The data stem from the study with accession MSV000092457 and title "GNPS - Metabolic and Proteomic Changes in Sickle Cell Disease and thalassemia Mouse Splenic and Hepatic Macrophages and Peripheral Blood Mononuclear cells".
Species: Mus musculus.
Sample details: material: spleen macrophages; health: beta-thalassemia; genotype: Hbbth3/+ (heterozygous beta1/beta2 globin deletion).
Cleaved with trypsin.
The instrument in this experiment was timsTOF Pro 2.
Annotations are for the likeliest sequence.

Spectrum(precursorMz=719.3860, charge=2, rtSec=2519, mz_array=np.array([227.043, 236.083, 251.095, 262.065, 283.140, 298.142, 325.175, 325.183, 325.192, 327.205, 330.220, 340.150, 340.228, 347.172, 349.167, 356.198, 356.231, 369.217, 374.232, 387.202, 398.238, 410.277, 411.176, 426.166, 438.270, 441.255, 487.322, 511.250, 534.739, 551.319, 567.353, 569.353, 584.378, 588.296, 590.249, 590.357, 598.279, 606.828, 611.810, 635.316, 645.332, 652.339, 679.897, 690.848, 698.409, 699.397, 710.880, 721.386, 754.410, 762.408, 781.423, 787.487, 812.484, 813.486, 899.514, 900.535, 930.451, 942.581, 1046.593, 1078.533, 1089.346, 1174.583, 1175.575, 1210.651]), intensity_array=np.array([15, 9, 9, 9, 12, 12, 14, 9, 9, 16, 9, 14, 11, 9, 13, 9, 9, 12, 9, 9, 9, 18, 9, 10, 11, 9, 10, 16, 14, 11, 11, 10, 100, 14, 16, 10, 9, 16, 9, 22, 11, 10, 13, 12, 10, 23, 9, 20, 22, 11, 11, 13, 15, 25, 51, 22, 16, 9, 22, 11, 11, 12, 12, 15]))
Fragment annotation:
325.183 int(PLN)
398.238 y7-NH3++
426.166 int(DYF)
438.270 int(PLNI)
441.255 y8-H2O++
487.322 y4
511.250 int(YFSL)
567.353 y5-NH3
584.378 y5
699.397 y6
710.880 precursor-NH3++
812.484 y7
899.514 y8
1046.593 y9
Leading candidate: IDYFSLDPLNIK
Probability correct: 99%
Mods: none
Calculated mass: 1436.7551 Da
Precursor error: +1.6 ppm
Bond coverage: 6 of 11
Protein match: EH domain-binding protein 1-like protein 1 (Ehbp1l1, Q99MS7)
Precursor neutral mass: 1436.757 Da
Order not shown by the fragments: I1-Y3, L9-K12